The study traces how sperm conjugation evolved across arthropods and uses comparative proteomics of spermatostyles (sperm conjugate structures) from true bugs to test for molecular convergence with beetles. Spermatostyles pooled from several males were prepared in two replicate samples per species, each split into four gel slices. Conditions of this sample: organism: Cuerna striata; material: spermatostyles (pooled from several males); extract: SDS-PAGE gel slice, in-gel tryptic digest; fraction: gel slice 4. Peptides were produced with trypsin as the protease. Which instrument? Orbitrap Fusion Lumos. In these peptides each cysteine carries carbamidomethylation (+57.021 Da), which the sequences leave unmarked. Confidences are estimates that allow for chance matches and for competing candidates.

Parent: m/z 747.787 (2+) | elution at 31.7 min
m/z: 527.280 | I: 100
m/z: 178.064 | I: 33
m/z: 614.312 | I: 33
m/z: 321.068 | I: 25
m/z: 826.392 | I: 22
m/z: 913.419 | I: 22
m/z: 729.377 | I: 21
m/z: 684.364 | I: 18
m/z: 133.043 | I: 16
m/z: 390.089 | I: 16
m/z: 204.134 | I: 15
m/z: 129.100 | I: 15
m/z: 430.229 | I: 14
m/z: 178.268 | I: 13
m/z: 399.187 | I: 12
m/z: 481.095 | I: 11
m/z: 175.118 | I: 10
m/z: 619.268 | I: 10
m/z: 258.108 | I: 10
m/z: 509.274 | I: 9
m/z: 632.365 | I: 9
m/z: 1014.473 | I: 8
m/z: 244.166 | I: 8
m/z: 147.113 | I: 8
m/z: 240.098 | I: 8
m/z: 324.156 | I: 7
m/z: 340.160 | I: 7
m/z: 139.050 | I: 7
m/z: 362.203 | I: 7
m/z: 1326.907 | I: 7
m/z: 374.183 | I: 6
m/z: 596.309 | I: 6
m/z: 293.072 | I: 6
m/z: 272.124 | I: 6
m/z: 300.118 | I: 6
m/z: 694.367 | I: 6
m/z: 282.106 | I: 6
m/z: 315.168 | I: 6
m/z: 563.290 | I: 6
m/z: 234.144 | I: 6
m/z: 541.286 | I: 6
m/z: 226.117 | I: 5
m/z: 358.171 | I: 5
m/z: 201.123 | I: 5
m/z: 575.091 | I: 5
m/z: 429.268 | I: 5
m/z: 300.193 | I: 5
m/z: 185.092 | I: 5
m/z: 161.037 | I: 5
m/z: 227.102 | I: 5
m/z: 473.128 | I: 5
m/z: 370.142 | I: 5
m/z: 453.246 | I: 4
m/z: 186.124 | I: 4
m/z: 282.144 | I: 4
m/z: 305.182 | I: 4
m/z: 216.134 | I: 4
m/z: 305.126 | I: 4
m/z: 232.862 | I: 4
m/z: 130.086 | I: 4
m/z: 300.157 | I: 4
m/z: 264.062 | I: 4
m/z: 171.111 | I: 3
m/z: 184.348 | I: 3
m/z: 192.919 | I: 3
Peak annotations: y1 +K (147.113), y2 +G (204.134), y4 +PE (430.229), y5 +P (527.280), y6 +S (614.312), y8 +PD (826.392), y9 +S (913.419), y10 +T (1014.473), b2 +CC (321.068), b3 +C (481.095), y1-17 (130.086), y2-18 (186.124), y3-18 (315.168), y5-18 (509.274), y6-18 (596.309), a1 (133.043), a2 (293.072), int SP (185.092), int PE (227.102), int SPD-18 (282.106), int SPP (282.144), int SPD (300.118), int PPE (324.156)
Proposed peptides:
1) CCCTSPDSPPEGK, high
Modified residues: only the fixed ones | Explained intensity: 51% | Bond coverage: 9 of 12 | Protein: Uncharacterized protein (g.19874, A0A1B6FZZ3) | Position in protein: 35-47